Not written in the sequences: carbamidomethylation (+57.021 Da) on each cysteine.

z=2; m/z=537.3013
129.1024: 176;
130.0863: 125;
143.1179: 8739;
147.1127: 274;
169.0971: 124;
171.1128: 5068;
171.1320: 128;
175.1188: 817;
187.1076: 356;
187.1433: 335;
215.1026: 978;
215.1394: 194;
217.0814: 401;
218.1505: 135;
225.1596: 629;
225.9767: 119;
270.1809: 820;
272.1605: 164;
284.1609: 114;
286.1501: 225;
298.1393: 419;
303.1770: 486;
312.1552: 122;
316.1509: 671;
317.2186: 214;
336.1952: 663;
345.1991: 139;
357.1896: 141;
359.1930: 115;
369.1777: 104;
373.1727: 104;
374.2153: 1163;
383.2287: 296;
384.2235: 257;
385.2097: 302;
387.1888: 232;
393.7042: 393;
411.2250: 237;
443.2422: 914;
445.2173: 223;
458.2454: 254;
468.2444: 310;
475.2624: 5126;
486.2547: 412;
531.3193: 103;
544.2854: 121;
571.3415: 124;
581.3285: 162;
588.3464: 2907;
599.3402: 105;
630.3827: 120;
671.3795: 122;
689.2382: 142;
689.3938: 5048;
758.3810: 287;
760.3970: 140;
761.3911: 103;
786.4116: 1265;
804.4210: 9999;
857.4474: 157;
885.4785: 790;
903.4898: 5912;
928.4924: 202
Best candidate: GIVDTITAQR
Probability correct: 99%
Elemental formula: C45H80N14O16; Theoretical neutral mass: 1072.5877 Da; Mass error: +0.3 ppm; Neutral mass: 1072.588 Da; Residues the ladder does not order: G1-I2
Annotated peaks:
| m/z | ion |
|---|---|
| 143.1179 | a2+ |
| 171.1128 | b2+ |
| 175.1188 | y1+ |
| 187.1076 | internal-VD-CO |
| 187.1433 | internal-TI-CO |
| 215.1026 | internal-VD |
| 215.1394 | internal-TI |
| 217.0814 | internal-DT |
| 270.1809 | b3+ |
| 286.1501 | y2-NH3+ |
| 298.1393 | internal-VDT-H2O |
| 303.1770 | y2+ |
| 316.1509 | internal-VDT |
| 336.1952 | y6-H2O++ |
| 345.1991 | y6++ |
| 357.1896 | y3-NH3+ |
| 374.2153 | y3+ |
| 385.2097 | b4+ |
| 393.7042 | y7-H2O++ |
| 443.2422 | y8-H2O++ |
| 468.2444 | b5-H2O+ |
| 475.2624 | y4+ |
| 486.2547 | b5+ |
| 571.3415 | a6+ |
| 581.3285 | b6-H2O+ |
| 588.3464 | y5+ |
| 599.3402 | b6+ |
| 671.3795 | y6-H2O+ |
| 689.3938 | y6+ |
| 786.4116 | y7-H2O+ |
| 804.4210 | y7+ |
| 885.4785 | y8-H2O+ |
| 903.4898 | y8+ |

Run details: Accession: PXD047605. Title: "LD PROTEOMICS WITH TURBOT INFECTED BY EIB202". The sample analysed here came from Scophthalmus maximus. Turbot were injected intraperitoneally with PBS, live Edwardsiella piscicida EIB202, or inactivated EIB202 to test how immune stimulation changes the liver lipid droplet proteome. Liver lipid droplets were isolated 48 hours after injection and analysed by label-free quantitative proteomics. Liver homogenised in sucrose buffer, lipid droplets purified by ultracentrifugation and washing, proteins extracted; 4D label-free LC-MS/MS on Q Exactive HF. Sample conditions: material: liver lipid droplets; time: 48 hours post-injection; treatment: PBS injection (control). Digestion enzyme: trypsin. Run on Q Exactive HF, fragmented with HCD.